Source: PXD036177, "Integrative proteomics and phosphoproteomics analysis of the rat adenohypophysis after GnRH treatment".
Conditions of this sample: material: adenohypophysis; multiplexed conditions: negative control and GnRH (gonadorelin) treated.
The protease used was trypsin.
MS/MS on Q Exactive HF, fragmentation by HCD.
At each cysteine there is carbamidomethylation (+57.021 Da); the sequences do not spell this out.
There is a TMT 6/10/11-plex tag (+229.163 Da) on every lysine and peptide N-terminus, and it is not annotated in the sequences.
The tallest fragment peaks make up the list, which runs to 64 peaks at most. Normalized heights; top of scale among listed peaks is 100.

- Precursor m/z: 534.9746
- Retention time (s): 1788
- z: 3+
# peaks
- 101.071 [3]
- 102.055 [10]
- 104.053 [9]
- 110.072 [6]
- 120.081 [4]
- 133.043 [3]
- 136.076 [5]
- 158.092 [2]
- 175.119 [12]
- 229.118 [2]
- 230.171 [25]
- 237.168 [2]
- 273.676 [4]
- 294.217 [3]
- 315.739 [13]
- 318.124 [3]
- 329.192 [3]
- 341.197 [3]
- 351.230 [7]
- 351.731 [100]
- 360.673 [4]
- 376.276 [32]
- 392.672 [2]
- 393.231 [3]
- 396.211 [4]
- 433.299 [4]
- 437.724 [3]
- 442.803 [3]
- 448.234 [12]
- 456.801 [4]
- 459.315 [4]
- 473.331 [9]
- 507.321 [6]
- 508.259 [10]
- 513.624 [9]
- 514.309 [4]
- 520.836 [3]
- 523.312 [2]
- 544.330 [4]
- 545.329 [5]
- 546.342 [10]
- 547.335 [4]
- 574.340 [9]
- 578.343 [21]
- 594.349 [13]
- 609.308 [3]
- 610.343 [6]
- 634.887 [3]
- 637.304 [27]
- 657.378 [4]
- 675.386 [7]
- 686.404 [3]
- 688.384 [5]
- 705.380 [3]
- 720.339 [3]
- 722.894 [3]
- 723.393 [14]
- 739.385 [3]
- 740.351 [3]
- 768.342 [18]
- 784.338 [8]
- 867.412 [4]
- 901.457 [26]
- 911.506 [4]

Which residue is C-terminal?
R = arginine.

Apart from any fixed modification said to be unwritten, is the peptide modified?
None to report.

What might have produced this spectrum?
KDPLQDICR
Conf.: 99%

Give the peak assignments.
351.731  b2(2+)
901.457  y7
230.171  whole tag
578.343  b6(2+)
448.234  y3
175.119  y1
456.801  b4(2+)
318.124  y2-NH3
133.043  immonium C(cam)
101.071  immonium Q
634.887  b7(2+)
294.217  b1(2+)
158.092  y1-NH3

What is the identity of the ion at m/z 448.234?
The peak at m/z 448.234 is assigned to y3, which represents the last 3 residues (ICR), charge 1+.

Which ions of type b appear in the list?
b1, b2, b4, b6 and b7.

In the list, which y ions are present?
y1, y3 and y7.